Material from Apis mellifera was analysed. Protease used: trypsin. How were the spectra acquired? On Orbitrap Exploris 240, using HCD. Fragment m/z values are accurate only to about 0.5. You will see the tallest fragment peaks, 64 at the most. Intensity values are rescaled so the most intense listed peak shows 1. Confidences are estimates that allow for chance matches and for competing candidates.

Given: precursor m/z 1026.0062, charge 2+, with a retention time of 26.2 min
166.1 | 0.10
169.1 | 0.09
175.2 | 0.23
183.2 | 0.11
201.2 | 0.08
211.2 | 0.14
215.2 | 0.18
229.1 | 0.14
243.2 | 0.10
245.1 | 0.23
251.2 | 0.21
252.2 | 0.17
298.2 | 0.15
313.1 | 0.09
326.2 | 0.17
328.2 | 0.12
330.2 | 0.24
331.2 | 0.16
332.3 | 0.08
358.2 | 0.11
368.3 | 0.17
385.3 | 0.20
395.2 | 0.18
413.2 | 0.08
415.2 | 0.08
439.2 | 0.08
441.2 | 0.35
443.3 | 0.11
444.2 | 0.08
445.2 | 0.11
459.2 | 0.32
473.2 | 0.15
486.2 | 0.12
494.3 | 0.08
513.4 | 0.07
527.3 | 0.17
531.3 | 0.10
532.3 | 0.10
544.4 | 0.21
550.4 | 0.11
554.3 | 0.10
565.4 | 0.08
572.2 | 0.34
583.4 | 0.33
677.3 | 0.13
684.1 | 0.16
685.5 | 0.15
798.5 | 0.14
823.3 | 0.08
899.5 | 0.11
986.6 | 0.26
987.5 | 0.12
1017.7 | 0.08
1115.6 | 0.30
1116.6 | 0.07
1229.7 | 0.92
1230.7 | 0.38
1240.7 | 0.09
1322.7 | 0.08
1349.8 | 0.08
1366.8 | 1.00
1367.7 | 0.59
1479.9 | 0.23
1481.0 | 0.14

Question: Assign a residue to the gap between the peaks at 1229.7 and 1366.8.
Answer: A residue mass of 137.1, that of histidine (H), matches the observed gap of 137.1.

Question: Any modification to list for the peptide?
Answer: None to report.

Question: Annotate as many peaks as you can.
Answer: 175.2 = y1 | 245.1 = b2 | 326.2 = b3-H2O | 368.3 = y3-NH3 | 385.3 = y3 | 441.2 = b4-H2O | 459.2 = b4 | 486.2 = y4 | 544.4 = a5 | 554.3 = b5-H2O | 565.4 = y5-H2O | 572.2 = b5 | 583.4 = y5 | 684.1 = y12 2+ | 685.5 = b6 | 798.5 = y7 | 899.5 = y8 | 986.6 = y9 | 987.5 = y9 13C | 1115.6 = y10 | 1116.6 = y10 13C | 1229.7 = y11 | 1230.7 = y11 13C | 1366.8 = y12 | 1367.7 = y12 13C | 1479.9 = y13 | 1481.0 = y13 13C

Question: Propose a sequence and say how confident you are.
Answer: EDVDLIHNESTTNPTPIR [near certain, 99%]